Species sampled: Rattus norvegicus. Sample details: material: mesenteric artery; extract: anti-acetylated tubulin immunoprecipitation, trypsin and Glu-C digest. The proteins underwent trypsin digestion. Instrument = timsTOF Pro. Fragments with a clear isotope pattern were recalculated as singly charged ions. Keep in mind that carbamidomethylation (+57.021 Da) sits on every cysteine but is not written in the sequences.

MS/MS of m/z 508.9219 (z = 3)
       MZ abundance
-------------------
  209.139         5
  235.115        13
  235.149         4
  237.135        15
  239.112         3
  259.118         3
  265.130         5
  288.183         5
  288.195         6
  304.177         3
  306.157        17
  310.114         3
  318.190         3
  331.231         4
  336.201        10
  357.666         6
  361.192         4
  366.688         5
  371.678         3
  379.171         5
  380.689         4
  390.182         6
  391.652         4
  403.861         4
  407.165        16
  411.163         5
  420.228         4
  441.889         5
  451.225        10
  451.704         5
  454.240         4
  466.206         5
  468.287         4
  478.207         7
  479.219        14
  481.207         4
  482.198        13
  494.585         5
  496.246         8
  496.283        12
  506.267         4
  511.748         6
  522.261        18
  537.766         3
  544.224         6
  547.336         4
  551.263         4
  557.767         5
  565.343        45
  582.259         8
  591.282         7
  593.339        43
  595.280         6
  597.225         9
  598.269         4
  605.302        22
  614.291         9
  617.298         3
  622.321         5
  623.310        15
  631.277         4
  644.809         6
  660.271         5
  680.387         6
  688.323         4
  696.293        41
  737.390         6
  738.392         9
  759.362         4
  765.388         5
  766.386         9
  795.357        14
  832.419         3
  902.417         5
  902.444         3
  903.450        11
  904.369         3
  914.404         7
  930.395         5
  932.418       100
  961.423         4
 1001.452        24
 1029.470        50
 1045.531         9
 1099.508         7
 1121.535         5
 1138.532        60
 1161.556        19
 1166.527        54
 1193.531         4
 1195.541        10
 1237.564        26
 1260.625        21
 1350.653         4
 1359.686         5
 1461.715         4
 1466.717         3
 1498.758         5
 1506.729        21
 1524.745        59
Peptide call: no reliable match